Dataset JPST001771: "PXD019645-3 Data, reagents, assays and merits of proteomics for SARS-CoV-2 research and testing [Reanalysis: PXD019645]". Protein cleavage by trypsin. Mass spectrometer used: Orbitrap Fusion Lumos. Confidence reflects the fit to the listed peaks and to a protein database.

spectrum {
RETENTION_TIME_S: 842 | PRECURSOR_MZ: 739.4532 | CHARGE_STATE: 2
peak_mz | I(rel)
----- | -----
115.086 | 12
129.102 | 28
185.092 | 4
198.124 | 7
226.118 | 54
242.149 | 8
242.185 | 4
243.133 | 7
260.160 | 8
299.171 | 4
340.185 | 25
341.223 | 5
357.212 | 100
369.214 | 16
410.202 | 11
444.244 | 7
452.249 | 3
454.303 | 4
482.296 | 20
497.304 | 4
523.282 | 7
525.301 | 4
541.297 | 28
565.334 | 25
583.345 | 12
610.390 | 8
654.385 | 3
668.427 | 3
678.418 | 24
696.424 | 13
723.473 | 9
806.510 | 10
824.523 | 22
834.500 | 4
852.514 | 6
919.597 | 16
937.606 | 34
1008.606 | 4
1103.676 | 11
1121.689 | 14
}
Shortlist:
* IKPTGLLTIPSPQI (confidence 0.99)
PTMs: none; Chemical formula: C69H120N16O19; Monoisotopic mass: 1476.8916 Da; Error: +0.2 ppm; Matched intensity: 76%; Bonds covered: 9 of 13; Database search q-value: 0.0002; Measured neutral mass: 1476.892 Da; Order taken from the database: I1-K2, P3-G5, Q13-I14
Annotated peaks: y2 +QI 260.160, y3 +P 357.212, y4 +S 444.244, y5 +P 541.297, y6 +I 654.385, b2 +IK 242.185, b5 +PTG 497.304, b6 +L 610.390, b7 +L 723.473, b8 +T 824.523, b9 +I 937.606, b11 +PS 1121.689, y2-H2O 242.149, y2-NH3 243.133, y3-NH3 340.185, y5-H2O 523.282, b8-H2O 806.510, b9-H2O 919.597, b11-H2O 1103.676, internal PS 185.092, internal PQ-CO 198.124, internal PQ 226.118, internal PTGL 369.214, internal PSPQ 410.202, internal PTGLL 482.296, internal PTGLLT 583.345